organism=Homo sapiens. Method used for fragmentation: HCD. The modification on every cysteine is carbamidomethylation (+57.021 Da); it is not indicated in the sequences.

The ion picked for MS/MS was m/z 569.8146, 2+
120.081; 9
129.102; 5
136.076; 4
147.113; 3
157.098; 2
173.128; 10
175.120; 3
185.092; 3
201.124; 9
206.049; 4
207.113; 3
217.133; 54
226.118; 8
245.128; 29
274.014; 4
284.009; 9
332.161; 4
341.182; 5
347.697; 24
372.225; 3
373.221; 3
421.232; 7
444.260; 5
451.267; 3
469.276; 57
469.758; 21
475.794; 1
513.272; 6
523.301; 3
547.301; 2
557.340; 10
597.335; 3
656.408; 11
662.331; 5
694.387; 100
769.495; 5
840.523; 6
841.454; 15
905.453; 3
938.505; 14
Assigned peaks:
  147.113 y1 +K
  372.225 y3 +PQ
  469.276 y4 +P
  597.335 y5 +Q
  694.387 y6 +P
  347.697 y6++
  841.454 y7 +F
  421.232 y7++
  938.505 y8 +P
  469.758 y8++
  513.272 y9++ +S
  201.124 b2 +IS
  129.102 y1-H2O
  451.267 y4-H2O
  173.128 a2
  157.098 int. SP-CO
  185.092 int. SP
  217.133 int. PF-CO
  226.118 int. PQ
  245.128 int. PF
  332.161 int. SPF
  120.081 imm. F
Possible sequences: {"ISPFPQPPQK": 0.99}
Mods: none; Chemical formula: C54H83N13O14; Precursor mass error: -3.2 ppm; Matched intensity: 82%; Cleavages seen: 8 of 9; Protein match: Forkhead box protein R2 (FOXR2, Q6PJQ5); Measured neutral mass: 1137.615 Da